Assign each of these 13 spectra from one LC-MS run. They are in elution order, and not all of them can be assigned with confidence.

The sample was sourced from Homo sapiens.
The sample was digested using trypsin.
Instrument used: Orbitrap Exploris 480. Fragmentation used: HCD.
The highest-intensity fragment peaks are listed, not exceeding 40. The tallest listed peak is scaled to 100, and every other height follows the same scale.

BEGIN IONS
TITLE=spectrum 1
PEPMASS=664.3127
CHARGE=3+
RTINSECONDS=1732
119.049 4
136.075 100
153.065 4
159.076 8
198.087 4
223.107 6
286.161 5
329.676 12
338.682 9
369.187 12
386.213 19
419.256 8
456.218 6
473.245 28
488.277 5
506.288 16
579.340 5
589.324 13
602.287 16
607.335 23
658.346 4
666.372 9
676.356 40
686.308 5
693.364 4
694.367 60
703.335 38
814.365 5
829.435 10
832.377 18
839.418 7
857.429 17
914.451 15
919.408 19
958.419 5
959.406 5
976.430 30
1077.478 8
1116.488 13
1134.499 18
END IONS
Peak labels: 386.213 y3, 473.245 y4, 602.287 y5, 703.335 y6, 832.377 y7, 919.408 y8, 976.430 y9, 1077.478 y10, 1134.499 y11, 419.256 b2, 506.288 b3, 607.335 b4, 694.367 b5, 857.429 b6, 914.451 b7, 369.187 y3-NH3, 456.218 y4-NH3, 686.308 y6-NH3, 814.365 y7-H2O, 958.419 y9-H2O, 959.406 y9-NH3, 1116.488 y11-H2O, 488.277 b3-H2O, 589.324 b4-H2O, 676.356 b5-H2O, 839.418 b6-H2O, 579.340 a4, 666.372 a5, 829.435 a6, 159.076 internal GT, 136.075 immonium Y
Matches: {"(+304.21)-GGSTSYGTGSETESPRN": 0.99}

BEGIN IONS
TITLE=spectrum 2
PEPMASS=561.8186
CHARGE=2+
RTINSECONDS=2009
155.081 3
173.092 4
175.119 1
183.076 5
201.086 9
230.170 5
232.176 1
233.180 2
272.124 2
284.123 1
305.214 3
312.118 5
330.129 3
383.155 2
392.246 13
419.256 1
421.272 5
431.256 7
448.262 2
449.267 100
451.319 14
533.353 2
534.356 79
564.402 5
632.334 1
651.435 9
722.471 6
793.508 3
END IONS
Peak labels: 451.319 y1, 564.402 y2, 651.435 y3, 722.471 y4, 793.508 y5, 201.086 b2, 330.129 b3, 183.076 b2-H2O, 312.118 b3-H2O, 383.155 b4-H2O, 173.092 a2, 272.124 internal AEA, 305.214 tag ion
Matches: {"EAEAASIK(+304.21)": 0.99}

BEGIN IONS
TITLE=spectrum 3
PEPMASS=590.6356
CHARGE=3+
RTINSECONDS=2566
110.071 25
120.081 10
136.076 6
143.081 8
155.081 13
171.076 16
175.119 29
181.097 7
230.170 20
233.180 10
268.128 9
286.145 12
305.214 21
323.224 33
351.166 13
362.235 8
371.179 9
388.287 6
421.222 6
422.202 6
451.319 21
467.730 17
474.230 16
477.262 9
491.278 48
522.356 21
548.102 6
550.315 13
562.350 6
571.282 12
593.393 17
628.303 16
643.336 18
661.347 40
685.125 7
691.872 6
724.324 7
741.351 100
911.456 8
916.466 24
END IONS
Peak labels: 175.119 y1, 181.097 y3^2, 474.230 y4, 571.282 y5, 286.145 y5^2, 628.303 y6, 741.351 y7, 371.179 y7^2, 911.456 y9, 362.235 b1, 491.278 b2, 661.347 b4, 916.466 b7, 724.324 y7-NH3, 643.336 b4-H2O, 143.081 internal P(+15.99)G-CO, 155.081 internal GP, 171.076 internal P(+15.99)G, 268.128 internal P(+15.99)GP, 305.214 tag ion
Matches: {"(+304.21)-GEP(+15.99)GPTGLP(+15.99)GPP(+15.99)GER": 0.75, "none of these": 0.25}

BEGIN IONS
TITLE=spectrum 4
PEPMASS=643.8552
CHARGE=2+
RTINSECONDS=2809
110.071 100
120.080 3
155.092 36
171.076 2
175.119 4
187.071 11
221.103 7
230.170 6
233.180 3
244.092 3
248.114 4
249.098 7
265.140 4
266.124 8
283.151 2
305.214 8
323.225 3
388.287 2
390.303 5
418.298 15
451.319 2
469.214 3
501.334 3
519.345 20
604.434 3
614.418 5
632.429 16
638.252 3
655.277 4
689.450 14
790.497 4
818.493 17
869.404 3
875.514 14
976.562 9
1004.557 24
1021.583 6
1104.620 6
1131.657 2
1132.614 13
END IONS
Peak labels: 469.214 y4, 655.277 y6, 869.404 y8, 418.298 b1, 519.345 b2, 632.429 b3, 689.450 b4, 818.493 b5, 875.514 b6, 266.124 y2-H2O, 638.252 y6-NH3, 501.334 b2-H2O, 614.418 b3-H2O, 390.303 a1, 604.434 a3, 790.497 a5, 187.071 internal GE, 244.092 internal GEG, 110.071 immonium H, 305.214 tag ion
Matches: {"(+304.21)-LTIGEGQQH": 0.99}

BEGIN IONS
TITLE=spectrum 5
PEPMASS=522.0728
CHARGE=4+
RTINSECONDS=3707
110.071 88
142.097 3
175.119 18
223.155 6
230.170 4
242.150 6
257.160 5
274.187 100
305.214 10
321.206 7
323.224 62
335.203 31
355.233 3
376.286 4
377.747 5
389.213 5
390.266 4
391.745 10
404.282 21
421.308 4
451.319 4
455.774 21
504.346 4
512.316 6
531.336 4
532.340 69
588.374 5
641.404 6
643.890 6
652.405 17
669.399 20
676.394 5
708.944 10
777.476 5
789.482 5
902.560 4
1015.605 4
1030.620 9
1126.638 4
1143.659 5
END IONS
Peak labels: 175.119 y1, 274.187 y2, 389.213 y3, 588.374 y7^2, 652.405 y8^2, 708.944 y9^2, 777.476 y10^2, 404.282 b1, 532.340 b2, 669.399 b3, 335.203 b3^2, 391.745 b4^2, 455.774 b5^2, 512.316 b6^2, 257.160 y2-NH3, 643.890 y8-NH3^2, 376.286 a1, 504.346 a2, 641.404 a3, 242.150 internal IQ, 355.233 internal IQL, 676.394 internal QK(+304.21)N(+0.98), 789.482 internal LQK(+304.21)N(+0.98), 110.071 immonium H, 305.214 tag ion
Matches: {"(+304.21)-VQHIQLLQK(+304.21)N(+0.98)VR": 0.99}

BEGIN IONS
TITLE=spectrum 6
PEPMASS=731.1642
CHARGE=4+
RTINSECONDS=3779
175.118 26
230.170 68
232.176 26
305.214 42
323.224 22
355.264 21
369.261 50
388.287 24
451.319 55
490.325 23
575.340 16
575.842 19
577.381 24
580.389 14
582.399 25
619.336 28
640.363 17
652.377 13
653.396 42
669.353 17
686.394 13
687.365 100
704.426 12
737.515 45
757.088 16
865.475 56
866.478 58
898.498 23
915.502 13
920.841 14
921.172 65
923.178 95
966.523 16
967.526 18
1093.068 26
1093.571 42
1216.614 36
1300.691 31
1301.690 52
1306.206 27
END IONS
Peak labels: 451.319 y1, 653.396 y3, 865.475 y5, 966.523 y6, 737.515 b1, 369.261 b1^2, 575.340 b5^2, 305.214 tag ion, 575.842 b5^2+i, 866.478 y5+i, 967.526 y6+i
Matches: {"(+304.21)-K(+304.21)PAEDEWGK(+304.21)TPDAMK(+304.21) selected as M+2": 0.90}

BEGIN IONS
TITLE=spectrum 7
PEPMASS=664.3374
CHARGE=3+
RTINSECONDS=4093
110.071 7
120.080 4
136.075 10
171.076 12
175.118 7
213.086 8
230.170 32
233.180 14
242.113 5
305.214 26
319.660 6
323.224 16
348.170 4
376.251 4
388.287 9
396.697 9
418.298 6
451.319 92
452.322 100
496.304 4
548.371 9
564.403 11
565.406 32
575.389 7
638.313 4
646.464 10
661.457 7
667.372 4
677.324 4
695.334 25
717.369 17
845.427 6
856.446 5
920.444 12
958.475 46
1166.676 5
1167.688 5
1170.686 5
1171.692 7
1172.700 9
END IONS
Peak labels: 175.118 y1, 717.369 y7, 845.427 y9, 958.475 y10, 638.313 b3, 695.334 b4, 920.444 b7, 677.324 b4-H2O, 856.446 b7-CH4SO, 242.113 internal P(+15.99)GA, 305.214 tag ion
Matches: {"(+304.21)-GEM(+15.99)GPAGIP(+15.99)GAP(+15.99)GLMGAR": 0.30, "(+304.21)-GEM(+15.99)GPAGIP(+15.99)GAPGLM(+15.99)GAR": 0.10, "none of these": 0.60}
Positional isomers that this scan does not fully resolve.

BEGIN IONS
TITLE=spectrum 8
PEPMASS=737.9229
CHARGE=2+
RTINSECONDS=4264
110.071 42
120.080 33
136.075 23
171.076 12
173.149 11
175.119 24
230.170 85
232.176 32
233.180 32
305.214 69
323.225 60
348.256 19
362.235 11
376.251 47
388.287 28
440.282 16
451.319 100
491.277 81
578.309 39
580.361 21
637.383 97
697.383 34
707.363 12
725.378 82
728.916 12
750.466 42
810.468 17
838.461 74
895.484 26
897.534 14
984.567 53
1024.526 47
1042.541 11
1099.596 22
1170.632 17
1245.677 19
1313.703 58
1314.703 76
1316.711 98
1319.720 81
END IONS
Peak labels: 451.319 y1, 580.361 y2, 637.383 y3, 750.466 y4, 897.534 y5, 984.567 y6, 1099.596 y7, 376.251 b1, 491.277 b2, 578.309 b3, 725.378 b4, 838.461 b5, 895.484 b6, 1024.526 b7, 707.363 b4-H2O, 348.256 a1, 697.383 a4, 810.468 a5, 728.916 p-H2O^2, 120.080 immonium F, 305.214 tag ion
Matches: {"(+304.21)-AN(+0.98)SFLGEK(+304.21)": 0.99}

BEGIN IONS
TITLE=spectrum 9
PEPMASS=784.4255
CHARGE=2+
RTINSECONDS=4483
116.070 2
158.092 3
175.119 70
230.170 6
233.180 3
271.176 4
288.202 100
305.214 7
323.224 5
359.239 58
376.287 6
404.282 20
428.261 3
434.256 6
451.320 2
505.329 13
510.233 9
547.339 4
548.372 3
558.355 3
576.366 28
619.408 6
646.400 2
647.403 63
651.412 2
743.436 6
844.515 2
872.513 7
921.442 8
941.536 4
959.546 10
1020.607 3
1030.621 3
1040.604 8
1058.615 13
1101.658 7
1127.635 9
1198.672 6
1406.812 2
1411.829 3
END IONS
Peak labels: 175.119 y1, 288.202 y2, 359.239 y3, 510.233 y4, 921.442 y8, 404.282 b1, 505.329 b2, 576.366 b3, 647.403 b4, 872.513 b6, 959.546 b7, 1058.615 b8, 158.092 y1-NH3, 271.176 y2-NH3, 558.355 b3-H2O, 941.536 b7-H2O, 1040.604 b8-H2O, 376.287 a1, 548.372 a3, 619.408 a4, 844.515 a6, 1030.621 a8, 305.214 tag ion
Matches: {"(+304.21)-VTAAPQSVC(+47.98)ALR": 0.90}

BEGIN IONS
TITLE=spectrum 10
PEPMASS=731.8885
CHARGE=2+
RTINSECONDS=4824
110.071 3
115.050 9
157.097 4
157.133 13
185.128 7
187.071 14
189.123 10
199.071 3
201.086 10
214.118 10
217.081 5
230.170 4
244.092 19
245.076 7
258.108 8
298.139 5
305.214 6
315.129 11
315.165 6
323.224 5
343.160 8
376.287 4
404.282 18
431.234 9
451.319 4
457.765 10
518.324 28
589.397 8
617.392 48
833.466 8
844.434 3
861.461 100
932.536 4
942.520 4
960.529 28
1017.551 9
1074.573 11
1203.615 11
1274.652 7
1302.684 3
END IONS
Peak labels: 189.123 y2, 404.282 b1, 518.324 b2, 617.392 b3, 861.461 b5, 960.529 b6, 1017.551 b7, 1074.573 b8, 1203.615 b9, 1274.652 b10, 844.434 b5-NH3, 942.520 b6-H2O, 376.287 a1, 589.397 a3, 833.466 a5, 932.536 a6, 115.050 internal GG, 157.097 internal VG, 157.133 internal AL-CO, 185.128 internal AL, 187.071 internal GE, 201.086 internal EA, 214.118 internal NV, 217.081 internal DE-CO, 244.092 internal GGE, 245.076 internal DE, 258.108 internal GEA, 315.129 internal GGEA, 343.160 internal EVGG, 305.214 tag ion
Matches: {"(+304.21)-VNVDEVGGEALG": 0.99}

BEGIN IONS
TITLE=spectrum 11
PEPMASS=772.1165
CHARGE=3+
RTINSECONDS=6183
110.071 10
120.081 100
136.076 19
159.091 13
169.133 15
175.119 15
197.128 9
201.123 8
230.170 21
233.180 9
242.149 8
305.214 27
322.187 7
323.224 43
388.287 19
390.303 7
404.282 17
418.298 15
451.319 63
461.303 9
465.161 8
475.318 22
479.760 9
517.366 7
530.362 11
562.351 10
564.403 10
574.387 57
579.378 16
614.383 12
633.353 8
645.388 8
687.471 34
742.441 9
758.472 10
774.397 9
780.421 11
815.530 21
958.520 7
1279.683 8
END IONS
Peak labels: 451.319 y1, 614.383 y2, 742.441 y4, 774.397 b5, 958.520 b7, 136.076 immonium Y, 305.214 tag ion
Matches: {"(+304.21)-EPGEGLAVTVSLIGAYK(+304.21) selected as M+2": 0.85, "none of these": 0.15}

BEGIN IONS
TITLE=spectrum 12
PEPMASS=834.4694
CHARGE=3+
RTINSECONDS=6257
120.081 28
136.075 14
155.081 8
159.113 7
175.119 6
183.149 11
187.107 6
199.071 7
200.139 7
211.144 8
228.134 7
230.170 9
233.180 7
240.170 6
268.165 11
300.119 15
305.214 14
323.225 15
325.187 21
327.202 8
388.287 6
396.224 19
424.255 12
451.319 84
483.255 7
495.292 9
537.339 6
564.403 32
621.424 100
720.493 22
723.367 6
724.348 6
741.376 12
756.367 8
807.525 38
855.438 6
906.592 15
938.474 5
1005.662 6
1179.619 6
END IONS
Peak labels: 451.319 y1, 564.403 y2, 621.424 y3, 720.493 y4, 807.525 y5, 906.592 y6, 1005.662 y7, 741.376 b7, 199.071 b2-H2O, 300.119 b3-H2O, 723.367 b7-H2O, 724.348 b7-NH3, 155.081 internal PG, 159.113 internal VS-CO, 183.149 internal PL-CO, 187.107 internal VS, 200.139 internal LN-CO, 211.144 internal PL, 228.134 internal LN, 268.165 internal PGI, 325.187 internal PLN, 327.202 internal LNV, 396.224 internal PGIQ, 424.255 internal PLNV, 495.292 internal PGIQV, 537.339 internal PLNVL, 305.214 tag ion
Matches: {"DTTPLNVLC(+57.02)SPGIQVVSVGIK(+304.21)": 0.90}

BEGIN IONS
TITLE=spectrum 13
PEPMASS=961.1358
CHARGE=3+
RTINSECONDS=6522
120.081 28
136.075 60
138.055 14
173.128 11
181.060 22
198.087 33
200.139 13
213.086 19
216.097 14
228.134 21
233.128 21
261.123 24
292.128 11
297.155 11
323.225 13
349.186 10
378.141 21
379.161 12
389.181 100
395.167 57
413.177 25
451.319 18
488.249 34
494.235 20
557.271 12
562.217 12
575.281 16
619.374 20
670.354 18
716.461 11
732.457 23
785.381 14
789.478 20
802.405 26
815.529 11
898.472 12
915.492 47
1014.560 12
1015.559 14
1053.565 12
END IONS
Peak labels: 562.217 y5, 619.374 b3, 732.457 b4, 789.478 b5, 120.081 immonium F
Matches: {"(+304.21)-NSLLGM(+15.99)EGAN(+0.98)SIFSGFLLFPDMEA": 0.55, "none of these": 0.45}